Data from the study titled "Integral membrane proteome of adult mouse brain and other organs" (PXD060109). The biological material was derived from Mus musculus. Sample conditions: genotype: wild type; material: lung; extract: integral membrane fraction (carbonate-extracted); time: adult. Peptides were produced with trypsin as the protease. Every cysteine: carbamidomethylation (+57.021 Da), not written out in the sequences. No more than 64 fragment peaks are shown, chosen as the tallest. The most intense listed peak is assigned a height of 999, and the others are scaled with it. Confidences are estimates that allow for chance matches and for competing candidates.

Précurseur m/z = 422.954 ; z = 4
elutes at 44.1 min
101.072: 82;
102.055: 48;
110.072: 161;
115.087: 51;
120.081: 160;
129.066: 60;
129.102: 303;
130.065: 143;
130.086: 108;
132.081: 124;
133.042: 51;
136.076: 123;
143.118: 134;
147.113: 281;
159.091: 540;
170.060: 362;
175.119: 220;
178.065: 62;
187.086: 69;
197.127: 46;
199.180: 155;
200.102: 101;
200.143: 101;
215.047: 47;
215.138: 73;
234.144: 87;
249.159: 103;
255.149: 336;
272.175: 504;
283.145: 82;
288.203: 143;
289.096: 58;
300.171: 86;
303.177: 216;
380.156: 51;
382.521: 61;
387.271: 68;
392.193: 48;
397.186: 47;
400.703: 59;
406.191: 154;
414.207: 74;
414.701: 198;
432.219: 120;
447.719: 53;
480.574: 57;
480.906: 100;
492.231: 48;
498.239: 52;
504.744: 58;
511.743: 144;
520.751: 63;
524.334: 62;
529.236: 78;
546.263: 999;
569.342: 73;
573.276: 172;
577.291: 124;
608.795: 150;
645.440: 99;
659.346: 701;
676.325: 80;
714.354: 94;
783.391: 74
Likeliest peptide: ACQIAHDH[Oxidation]TDHVIR, outside chance
Neutral mass: 1687.787 Da
Annotation:
ion	m/z
y1 +R	175.119
y2 +I	288.203
y3 +V	387.271
y4 +H	524.334
y8^2+	504.744
y9^2+ +H	573.276
y9^3+	382.521
y10^2+ +A	608.795
immonium Q	101.072
immonium H	110.072
immonium C(cam)	133.042